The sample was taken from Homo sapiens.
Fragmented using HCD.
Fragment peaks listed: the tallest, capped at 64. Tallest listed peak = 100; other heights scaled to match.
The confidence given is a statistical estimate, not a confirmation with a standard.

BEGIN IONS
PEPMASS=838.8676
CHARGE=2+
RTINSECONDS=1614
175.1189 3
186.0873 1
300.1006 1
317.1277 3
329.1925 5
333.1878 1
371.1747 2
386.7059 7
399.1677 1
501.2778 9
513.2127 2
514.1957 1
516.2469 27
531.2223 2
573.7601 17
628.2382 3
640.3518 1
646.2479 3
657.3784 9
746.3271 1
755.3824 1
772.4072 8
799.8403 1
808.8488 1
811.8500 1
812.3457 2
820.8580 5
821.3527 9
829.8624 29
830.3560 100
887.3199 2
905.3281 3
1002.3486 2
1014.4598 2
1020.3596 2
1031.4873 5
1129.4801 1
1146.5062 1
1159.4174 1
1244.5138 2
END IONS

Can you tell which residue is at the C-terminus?
Arginine, symbol R.

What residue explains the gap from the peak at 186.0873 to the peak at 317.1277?
A residue mass of 131.0405, that of methionine (M), matches the observed gap of 131.0404.

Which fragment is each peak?
175.1189  y1
333.1878  y3
501.2778  y5
657.3784  y6
772.4072  y7
1031.4873  y10
516.2469  y10++
1146.5062  y11
573.7601  y11++
746.3271  y14++
186.0873  b2
317.1277  b3
531.2223  b5
646.2479  b6
905.3281  b9
1020.3596  b10
640.3518  y6-NH3
755.3824  y7-NH3
1014.4598  y10-NH3
1129.4801  y11-NH3
1244.5138  y12-NH3
300.1006  b3-NH3
399.1677  b4-NH3
513.2127  b5-H2O
514.1957  b5-NH3
628.2382  b6-H2O
887.3199  b9-H2O
1002.3486  b10-H2O
829.8624  p-H2O++
830.3560  p-NH3++

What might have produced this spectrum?
QGMVDDGSDDRPAGTR
Posterior probability: 0.99
Alternative assignments: n/a

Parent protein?
PDZ and LIM domain protein 3 (PDLIM3, Q53GG5), residues 257 to 272.

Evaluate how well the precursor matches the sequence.
The m/z calculates to 838.8683, so the error is -0.8 ppm.